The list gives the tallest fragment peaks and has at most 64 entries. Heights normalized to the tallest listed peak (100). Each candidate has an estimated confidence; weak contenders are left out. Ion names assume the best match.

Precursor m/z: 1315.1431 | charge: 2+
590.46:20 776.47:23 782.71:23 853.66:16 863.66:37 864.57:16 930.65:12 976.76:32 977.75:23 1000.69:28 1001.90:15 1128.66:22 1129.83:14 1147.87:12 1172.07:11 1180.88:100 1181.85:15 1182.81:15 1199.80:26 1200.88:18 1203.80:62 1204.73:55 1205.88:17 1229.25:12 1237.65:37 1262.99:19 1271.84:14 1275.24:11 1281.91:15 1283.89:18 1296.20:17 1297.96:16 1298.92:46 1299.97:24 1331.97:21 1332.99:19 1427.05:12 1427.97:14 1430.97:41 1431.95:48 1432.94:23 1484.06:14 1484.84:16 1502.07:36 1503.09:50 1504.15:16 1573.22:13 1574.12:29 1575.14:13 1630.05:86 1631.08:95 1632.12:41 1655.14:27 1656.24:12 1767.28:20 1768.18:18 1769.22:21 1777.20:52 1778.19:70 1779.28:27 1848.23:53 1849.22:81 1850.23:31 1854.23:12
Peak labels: 590.46 -> y6; 776.47 -> y8; 863.66 -> y9; 976.76 -> y10; 1203.80 -> y13; 1331.97 -> y14; 1430.97 -> y15; 1502.07 -> y16; 1630.05 -> y18; 1777.20 -> y19; 1848.23 -> y20; 782.71 -> b8; 853.66 -> b9; 1000.69 -> b10; 1128.66 -> b12; 1199.80 -> b13; 1298.92 -> b14; 1427.05 -> b15; 1484.06 -> b16; 1767.28 -> b19; 1854.23 -> b20; 1281.91 -> b14-17; 864.57 -> y9 13C; 977.75 -> y10 13C; 1200.88 -> b13 13C; 1204.73 -> y13 13C; 1299.97 -> b14 13C; 1332.99 -> y14 13C; 1631.08 -> y18 13C; 1768.18 -> b19 13C; 1778.19 -> y19 13C
ID: GVNPDEAVAFGAAVQGGILSGEGGDDVK
Probability: 0.90
Molecular formula: C112H177N31O42
Matched intensity: 56%
Bonds covered: 12 of 27
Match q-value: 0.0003
Observed mass: 2628.272 Da
Order not shown by the fragments: G1-V8, G11-A12, G17-I18, G21-E22, G23-K28

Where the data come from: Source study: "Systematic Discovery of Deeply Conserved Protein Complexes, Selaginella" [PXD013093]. The sample comes from Selaginella moellendorffii. The sample: run type: fraction series; material: green tissue; extract: native protein extract, size exclusion chromatography; fraction: SEC fraction 30. Digested with trypsin. Analysis was carried out on Orbitrap Fusion Lumos. Expect fragment mass errors of up to 0.5 m/z.